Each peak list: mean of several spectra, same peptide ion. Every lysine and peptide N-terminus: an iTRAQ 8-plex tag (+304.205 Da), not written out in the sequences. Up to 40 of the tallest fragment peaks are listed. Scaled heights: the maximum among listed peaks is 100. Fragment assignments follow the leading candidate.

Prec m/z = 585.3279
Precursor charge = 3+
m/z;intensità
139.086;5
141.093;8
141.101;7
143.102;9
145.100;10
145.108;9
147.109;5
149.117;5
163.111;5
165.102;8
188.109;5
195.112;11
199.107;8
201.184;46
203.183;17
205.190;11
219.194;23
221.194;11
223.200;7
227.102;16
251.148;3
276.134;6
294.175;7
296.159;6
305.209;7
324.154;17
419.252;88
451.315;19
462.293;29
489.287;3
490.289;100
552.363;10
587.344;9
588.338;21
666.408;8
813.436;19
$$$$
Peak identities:
- 195.112: int. PP
- 199.107: int. PE-CO
- 227.102: int. PE
- 276.134: int. FQ
- 305.209: cleaved tag
- 324.154: int. PPE
- 419.252: b(1)
- 451.315: y(1)
- 462.293: a(2)
- 490.289: b(2)
- 552.363: y(2)
- 587.344: b(3)
- 666.408: y(3)
- 813.436: b(5)
Leading candidate: NAPPEFQNTK
Confidence: 0.99
PTMs: only the fixed ones
Chemical formula: C64[13C]14H124N20[15N]2O23
Explained intensity: 60%
Order taken from the database: P4-E5, F6-Q7

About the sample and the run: In terms of species, the sample is from Arabidopsis thaliana. Fragmentation was done with HCD.